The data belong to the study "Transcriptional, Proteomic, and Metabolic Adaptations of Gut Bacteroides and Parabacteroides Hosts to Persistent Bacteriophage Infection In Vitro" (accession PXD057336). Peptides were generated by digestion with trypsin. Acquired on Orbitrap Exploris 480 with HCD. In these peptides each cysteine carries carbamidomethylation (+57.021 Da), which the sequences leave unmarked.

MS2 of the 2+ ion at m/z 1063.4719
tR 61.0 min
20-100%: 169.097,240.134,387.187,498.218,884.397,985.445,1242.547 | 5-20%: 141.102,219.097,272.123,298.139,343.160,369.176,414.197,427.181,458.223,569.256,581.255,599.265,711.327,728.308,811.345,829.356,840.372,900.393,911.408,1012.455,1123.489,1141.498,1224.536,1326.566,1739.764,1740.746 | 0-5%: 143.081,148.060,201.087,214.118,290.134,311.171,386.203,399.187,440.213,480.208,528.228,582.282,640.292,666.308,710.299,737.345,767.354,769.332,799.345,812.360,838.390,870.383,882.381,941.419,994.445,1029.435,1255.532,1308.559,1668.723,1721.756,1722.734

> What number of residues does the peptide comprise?
22 residues long.

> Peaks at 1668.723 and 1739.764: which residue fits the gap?
gap=71.041; residue=alanine (A); residue mass=71.037

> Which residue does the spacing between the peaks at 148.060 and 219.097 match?
Gap: 71.037 | Match: alanine (A) | Residue mass: 71.037

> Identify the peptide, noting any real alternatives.
AAAEAPAEEATETPAEEAPAAE [confident, 99%]

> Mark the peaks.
{"148.060": "y1+", "219.097": "y2+", "290.134": "y3+", "387.187": "y4+", "458.223": "y5+", "884.397": "y9+", "985.445": "y10+", "143.081": "b2+", "214.118": "b3+", "343.160": "b4+", "414.197": "b5+", "582.282": "b7+", "711.327": "b8+", "840.372": "b9+", "911.408": "b10+", "1012.455": "b11+", "1141.498": "b12+", "1242.547": "b13+", "1668.723": "b17+", "1739.764": "b18+", "201.087": "y2-H2O+", "272.123": "y3-H2O+", "369.176": "y4-H2O+", "440.213": "y5-H2O+", "569.256": "y6-H2O+", "769.332": "y8-H2O+", "994.445": "b11-H2O+", "1123.489": "b12-H2O+", "1224.536": "b13-H2O+", "1721.756": "b18-H2O+", "386.203": "a5+", "141.102": "int. AP-CO", "169.097": "int. AP", "240.134": "int. APA", "298.139": "int. EAP", "311.171": "int. APAA", "399.187": "int. ETPA", "427.181": "int. PAEE", "498.218": "int. PAEEA", "599.265": "int. PAEEAT"}

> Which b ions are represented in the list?
b2, b3, b4, b5, b7, b8, b9, b10, b11, b12, b13, b17 and b18.

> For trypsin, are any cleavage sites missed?
None were missed.